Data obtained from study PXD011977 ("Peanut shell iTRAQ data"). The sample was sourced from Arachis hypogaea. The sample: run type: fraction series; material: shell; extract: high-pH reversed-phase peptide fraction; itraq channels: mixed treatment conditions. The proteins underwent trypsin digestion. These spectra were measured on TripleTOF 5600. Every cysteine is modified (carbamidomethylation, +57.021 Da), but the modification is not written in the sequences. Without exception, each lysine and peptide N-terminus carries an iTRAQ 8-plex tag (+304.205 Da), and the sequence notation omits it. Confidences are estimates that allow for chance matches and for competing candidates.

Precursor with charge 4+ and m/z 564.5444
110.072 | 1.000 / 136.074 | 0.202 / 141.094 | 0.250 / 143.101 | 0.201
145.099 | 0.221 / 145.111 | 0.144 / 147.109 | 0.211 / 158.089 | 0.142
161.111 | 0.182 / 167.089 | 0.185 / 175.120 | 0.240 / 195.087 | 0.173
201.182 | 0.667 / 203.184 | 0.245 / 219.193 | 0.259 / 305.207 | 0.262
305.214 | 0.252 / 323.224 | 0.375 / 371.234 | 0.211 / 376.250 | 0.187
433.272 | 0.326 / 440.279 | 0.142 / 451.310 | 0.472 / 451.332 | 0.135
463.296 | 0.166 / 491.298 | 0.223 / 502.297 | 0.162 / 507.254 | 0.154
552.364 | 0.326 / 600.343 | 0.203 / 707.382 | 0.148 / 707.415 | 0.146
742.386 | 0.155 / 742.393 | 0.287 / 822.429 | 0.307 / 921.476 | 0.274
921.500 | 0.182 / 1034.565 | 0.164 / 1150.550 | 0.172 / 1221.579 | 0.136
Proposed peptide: WHNVN[+0.9840]GHAIVDAQHPVR
Reliability: fairly high
Next best: none close
Mods: deamidation on N5 | Precursor mass error: -7.9 ppm | Cleavages seen: 10 of 16 | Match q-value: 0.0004
Annotation:
mz,ion
175.120,y1
371.234,y3
707.382,y6
822.429,y7
921.500,y8
1034.565,y9
491.298,b1
742.393,b3
507.254,b6++
1150.550,b7
158.089,y1-NH3
463.296,a1
110.072,immonium H